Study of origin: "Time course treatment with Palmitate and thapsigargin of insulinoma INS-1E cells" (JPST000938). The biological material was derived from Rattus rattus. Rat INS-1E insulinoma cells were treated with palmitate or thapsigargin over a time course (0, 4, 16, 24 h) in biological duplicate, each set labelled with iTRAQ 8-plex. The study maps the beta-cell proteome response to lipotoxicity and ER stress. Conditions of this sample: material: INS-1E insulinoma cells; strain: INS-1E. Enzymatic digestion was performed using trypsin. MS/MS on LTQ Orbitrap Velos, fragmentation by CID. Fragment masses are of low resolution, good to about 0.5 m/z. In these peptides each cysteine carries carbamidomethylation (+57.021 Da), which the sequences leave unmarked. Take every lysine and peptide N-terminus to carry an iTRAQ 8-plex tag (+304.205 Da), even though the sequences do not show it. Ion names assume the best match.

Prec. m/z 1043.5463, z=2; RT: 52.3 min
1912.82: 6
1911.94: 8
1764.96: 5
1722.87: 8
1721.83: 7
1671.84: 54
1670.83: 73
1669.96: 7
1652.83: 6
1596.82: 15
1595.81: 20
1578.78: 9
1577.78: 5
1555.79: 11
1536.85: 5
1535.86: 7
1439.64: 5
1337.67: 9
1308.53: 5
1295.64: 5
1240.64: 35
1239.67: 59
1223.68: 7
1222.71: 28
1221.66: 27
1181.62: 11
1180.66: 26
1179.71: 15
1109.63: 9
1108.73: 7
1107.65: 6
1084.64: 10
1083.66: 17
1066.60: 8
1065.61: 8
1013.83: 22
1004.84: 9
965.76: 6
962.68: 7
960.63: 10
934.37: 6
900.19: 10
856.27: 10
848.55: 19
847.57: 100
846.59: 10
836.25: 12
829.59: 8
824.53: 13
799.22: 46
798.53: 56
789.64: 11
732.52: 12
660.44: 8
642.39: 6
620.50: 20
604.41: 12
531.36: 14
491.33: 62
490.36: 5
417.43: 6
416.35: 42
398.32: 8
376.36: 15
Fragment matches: y3 = 416.35, y4 = 531.36, y5 = 660.44, y7++ = 490.36, y9 = 1239.67, y9++ = 620.50, y12 = 1595.81, y12++ = 798.53, y13++ = 856.27, b1 = 376.36, b2 = 491.33, b3 = 604.41, b4 = 732.52, b5 = 847.57, b6 = 960.63, b7 = 1107.65, b10 = 1555.79, b11 = 1670.83, b11++ = 836.25, b12++ = 900.19, b13 = 1911.94, y3-H2O = 398.32, y5-H2O = 642.39, y8-H2O = 1108.73, y8-NH3 = 1109.63, y9-H2O = 1221.66, y9-NH3 = 1222.71, y10-NH3 = 1337.67, y12-H2O = 1577.78, y12-NH3 = 1578.78, y12-H2O++ = 789.64, b5-H2O = 829.59, b11-H2O = 1652.83, y3 13C = 417.43, b5 13C = 848.55, y9-NH3 13C = 1223.68, y9 13C = 1240.64, y12 13C = 1596.82, b11 13C = 1671.84, b13 13C = 1912.82
Peptide matches:
1. ADIQDIFYREDQIR (99%)
Calculated mass: 2085.0798 Da | Precursor mass error: -0.8 ppm | Bond coverage: 12 of 13 | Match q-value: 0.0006 | Protein: Small ribosomal subunit protein mS23 (Mrps23, D3ZIN7) | Measured neutral mass: 2085.078 Da | Order not fixed by the main ion series: Y8-R9